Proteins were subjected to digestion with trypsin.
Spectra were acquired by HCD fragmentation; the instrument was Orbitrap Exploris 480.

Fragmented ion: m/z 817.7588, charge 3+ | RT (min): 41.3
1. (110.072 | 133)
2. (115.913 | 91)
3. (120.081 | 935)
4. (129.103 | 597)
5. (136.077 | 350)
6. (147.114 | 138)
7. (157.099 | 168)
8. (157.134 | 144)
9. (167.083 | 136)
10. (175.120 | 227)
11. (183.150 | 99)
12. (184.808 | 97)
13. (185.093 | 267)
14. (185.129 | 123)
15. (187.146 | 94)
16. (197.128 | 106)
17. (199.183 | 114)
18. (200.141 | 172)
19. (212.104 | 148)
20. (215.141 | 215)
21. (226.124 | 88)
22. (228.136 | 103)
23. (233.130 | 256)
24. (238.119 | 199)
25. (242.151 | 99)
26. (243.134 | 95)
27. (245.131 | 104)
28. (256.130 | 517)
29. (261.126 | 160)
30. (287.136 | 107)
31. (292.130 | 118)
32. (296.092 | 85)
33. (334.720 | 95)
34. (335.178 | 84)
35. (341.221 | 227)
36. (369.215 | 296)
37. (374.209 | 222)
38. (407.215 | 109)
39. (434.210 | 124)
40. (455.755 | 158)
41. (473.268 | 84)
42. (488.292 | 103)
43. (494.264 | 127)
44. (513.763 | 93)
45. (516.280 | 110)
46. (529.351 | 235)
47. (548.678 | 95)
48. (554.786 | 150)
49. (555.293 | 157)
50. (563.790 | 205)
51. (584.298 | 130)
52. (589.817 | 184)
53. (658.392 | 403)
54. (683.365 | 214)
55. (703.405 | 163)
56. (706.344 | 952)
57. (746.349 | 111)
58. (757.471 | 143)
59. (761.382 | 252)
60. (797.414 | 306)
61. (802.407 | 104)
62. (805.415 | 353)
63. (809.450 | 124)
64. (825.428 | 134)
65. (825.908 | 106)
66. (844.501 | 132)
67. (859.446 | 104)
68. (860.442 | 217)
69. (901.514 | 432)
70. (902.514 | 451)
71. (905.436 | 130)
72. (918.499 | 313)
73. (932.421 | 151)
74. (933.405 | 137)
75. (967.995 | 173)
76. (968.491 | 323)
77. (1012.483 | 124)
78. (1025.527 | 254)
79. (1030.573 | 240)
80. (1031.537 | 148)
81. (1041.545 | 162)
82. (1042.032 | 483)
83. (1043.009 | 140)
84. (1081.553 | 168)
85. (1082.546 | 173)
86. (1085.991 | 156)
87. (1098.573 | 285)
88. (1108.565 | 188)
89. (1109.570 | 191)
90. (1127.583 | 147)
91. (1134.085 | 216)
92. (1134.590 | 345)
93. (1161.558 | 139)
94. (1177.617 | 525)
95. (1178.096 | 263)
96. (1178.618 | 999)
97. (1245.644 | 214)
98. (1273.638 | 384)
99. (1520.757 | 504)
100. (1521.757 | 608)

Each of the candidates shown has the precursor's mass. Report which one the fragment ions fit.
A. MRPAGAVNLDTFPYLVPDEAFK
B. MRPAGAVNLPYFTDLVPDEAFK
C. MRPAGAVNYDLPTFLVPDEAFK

The answer is A. b and y ions matched in the spectrum: 15 for A, 10 for B and 9 for C.

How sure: 99%
Peak identities: 120.081 imm(F), 129.103 y1-H2O, 136.077 imm(Y), 147.114 y1, 228.136 internal GAV, 374.209 internal PYL, 455.755 b9++, 494.264 y4, 554.786 b11-H2O++, 563.790 b11++, 584.298 b6, 589.817 y10++, 683.365 b7, 706.344 y6, 797.414 b8, 805.415 y7, 918.499 y8, 1025.527 b10, 1081.553 y9, 1108.565 b11-H2O, 1109.570 b11-H2O iso1, 1178.618 y10, 1245.644 a12, 1273.638 b12